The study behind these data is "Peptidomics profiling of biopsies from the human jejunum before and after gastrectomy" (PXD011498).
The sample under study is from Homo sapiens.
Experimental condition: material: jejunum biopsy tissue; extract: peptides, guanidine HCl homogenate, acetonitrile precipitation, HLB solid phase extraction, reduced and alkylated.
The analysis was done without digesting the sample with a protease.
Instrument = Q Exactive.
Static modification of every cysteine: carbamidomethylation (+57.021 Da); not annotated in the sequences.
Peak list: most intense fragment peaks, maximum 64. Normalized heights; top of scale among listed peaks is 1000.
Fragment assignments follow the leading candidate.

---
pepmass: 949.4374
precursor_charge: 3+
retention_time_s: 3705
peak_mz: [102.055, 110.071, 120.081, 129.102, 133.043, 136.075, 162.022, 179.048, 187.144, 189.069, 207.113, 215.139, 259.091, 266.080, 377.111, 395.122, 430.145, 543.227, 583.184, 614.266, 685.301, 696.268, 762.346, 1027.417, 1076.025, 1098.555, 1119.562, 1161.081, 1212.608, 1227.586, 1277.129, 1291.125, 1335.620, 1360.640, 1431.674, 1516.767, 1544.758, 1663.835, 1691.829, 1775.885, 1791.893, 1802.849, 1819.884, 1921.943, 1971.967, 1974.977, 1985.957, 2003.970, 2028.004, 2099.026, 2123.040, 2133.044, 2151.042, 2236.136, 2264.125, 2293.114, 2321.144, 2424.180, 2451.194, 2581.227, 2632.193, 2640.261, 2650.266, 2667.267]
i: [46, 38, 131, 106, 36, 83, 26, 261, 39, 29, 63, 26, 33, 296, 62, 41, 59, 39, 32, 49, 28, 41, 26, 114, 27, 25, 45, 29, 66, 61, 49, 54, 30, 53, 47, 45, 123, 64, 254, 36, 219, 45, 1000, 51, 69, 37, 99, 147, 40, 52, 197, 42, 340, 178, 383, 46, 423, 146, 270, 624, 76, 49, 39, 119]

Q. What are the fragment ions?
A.
y1 179.048
y2 266.080
y3 395.122
y5 583.184
y6 696.268
y9 1027.417
b2 215.139
b11 1360.640
b12 1431.674
b13 1544.758
b14 1691.829
b15 1819.884
b17 2003.970
b18 2151.042
b18²⁺ 1076.025
b19 2264.125
b20 2321.144
b20²⁺ 1161.081
b22 2581.227
b22²⁺ 1291.125
y3-H2O 377.111
b15-NH3 1802.849
b17-H2O 1985.957
b18-H2O 2133.044
b23-H2O 2650.266
a2 187.144
a13 1516.767
a14 1663.835
a15 1791.893
a18 2123.040
a19 2236.136
internal GM 189.069
E immonium 102.055
F immonium 120.081
C(cam) immonium 133.043

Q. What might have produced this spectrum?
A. TIGNERFRCPEALFQPSFLGMESC (confidence 99%)